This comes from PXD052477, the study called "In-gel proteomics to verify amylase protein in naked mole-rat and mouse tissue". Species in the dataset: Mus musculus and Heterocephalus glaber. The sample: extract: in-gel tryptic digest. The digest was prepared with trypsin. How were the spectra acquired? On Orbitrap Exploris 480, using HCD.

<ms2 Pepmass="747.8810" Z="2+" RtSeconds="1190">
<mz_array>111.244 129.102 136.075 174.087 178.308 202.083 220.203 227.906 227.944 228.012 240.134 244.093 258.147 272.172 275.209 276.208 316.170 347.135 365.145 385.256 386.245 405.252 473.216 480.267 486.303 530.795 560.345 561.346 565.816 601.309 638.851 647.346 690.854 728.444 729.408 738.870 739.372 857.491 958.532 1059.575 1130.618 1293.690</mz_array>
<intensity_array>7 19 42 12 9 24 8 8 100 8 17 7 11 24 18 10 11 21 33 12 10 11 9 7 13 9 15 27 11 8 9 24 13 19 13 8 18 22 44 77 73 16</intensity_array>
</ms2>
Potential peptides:
#1 NSYATTENKTLPR | 99%
Modified residues: none | Intensity explained: 60% | Bonds covered: 10 of 12
Fragment assignments: 1059.58: y_9 | 1130.62: y_10 | 958.53: y_8 | 136.08: imm. Y | 365.15: b_3 | 272.17: y_2 | 202.08: b_2 | 647.35: y_11 2+ | 857.49: y_7 | 347.14: b_3-H2O | 728.44: y_6 | 739.37: precursor-NH3 2+ | 1293.69: y_11 | 690.85: y_12 2+ | 486.30: y_4 | 385.26: y_3 | 174.09: a_2 | 565.82: y_10 2+ | 738.87: precursor-H2O 2+ | 244.09: internal-EN